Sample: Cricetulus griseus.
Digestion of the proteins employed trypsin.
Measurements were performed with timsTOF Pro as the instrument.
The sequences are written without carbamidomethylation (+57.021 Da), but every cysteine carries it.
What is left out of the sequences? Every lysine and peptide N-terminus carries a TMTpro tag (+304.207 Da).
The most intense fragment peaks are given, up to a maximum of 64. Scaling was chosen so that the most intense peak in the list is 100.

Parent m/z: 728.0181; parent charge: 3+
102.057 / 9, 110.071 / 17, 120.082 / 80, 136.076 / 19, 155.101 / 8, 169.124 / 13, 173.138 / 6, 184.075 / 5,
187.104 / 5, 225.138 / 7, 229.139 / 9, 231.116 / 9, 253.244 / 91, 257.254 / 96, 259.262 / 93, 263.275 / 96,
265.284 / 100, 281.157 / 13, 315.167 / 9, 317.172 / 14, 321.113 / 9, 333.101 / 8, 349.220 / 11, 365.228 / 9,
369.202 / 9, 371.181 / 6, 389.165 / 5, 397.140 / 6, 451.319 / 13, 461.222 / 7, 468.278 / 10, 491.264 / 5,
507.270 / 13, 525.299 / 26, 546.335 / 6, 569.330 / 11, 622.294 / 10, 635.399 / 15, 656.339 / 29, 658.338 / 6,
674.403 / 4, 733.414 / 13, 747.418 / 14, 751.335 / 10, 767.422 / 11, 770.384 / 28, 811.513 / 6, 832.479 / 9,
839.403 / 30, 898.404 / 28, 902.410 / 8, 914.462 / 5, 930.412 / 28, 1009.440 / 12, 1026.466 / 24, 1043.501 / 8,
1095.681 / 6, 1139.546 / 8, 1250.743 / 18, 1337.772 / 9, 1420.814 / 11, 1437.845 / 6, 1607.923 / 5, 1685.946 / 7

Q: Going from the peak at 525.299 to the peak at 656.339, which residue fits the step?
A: Measured gap 131.040 versus residue mass 131.040: a match to methionine (M).

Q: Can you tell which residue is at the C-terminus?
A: R, arginine.

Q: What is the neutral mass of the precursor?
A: Result 2181.032 Da; calc: (m/z − 1.00728) × 3.

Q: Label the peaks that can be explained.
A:
- y4, 507.27
- y5, 622.29
- y6, 751.34
- y7, 898.40
- y8, 1026.47
- y9, 1139.55
- b1, 468.28
- b2, 525.30
- b3, 656.34
- b4, 770.38
- b5, 930.41
- b6, 1043.50
- y8-NH3, 1009.44
- imm F, 120.08
- imm Y, 136.08

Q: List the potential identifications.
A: YGMNCLIQFEDFANR, confident, 99%

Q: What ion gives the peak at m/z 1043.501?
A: Peak at m/z 1043.501, assigned b6: the first 6 residues (YGMNCL), charge 1+.

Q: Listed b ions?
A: b1, b2, b3, b4, b5 and b6.